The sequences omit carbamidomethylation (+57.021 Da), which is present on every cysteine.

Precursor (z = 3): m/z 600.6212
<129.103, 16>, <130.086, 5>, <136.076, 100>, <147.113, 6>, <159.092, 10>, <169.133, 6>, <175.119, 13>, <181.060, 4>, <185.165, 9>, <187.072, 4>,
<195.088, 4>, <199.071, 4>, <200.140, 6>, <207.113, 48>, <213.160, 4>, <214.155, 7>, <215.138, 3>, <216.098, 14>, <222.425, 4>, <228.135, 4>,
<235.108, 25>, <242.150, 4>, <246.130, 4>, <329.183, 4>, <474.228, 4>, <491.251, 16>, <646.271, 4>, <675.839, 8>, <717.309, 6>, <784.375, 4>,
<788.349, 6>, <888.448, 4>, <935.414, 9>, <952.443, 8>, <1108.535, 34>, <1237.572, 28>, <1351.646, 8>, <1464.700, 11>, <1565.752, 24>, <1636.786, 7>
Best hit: YATNLEGVFAAGDCRR
Confidence: near certain
PTMs: only the fixed ones; Calculated monoisotopic mass: 1798.8421 Da; Error: -0.2 ppm; Matched intensity: 79%; Cleavages seen: 9 of 15; Precursor neutral mass: 1798.842 Da; Residues whose order the peaks leave open: G7-V8, F9-D13, C14-R15
What each peak is:
<129.103, 16> [?], <130.086, 5> [?], <136.076, 100> [immonium Y], <147.113, 6> [?], <159.092, 10> [?], <169.133, 6> [?], <175.119, 13> [y1], <181.060, 4> [?], <185.165, 9> [?], <187.072, 4> [EG internal],
<195.088, 4> [?], <199.071, 4> [?], <200.140, 6> [NL-CO internal], <207.113, 48> [a2], <213.160, 4> [?], <214.155, 7> [?], <215.138, 3> [?], <216.098, 14> [TN internal], <222.425, 4> [?], <228.135, 4> [NL internal],
<235.108, 25> [b2], <242.150, 4> [?], <246.130, 4> [y3²⁺], <329.183, 4> [TNL internal], <474.228, 4> [y3-NH3], <491.251, 16> [y3], <646.271, 4> [y5-NH3], <675.839, 8> [y12²⁺], <717.309, 6> [y6-NH3], <784.375, 4> [?],
<788.349, 6> [y7-NH3], <888.448, 4> [?], <935.414, 9> [y8-NH3], <952.443, 8> [y8], <1108.535, 34> [y10], <1237.572, 28> [y11], <1351.646, 8> [?], <1464.700, 11> [y13], <1565.752, 24> [y14], <1636.786, 7> [y15]

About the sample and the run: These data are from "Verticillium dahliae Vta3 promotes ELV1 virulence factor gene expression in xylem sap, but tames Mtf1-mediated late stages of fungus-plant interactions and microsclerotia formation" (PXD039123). In terms of species, the sample is from Verticillium dahliae JR2. The peptides result from digestion with trypsin. MS instrument: Q Exactive HF. These are deconvoluted peaks, so an ion of higher charge, the precursor included, can appear at its 1+ m/z.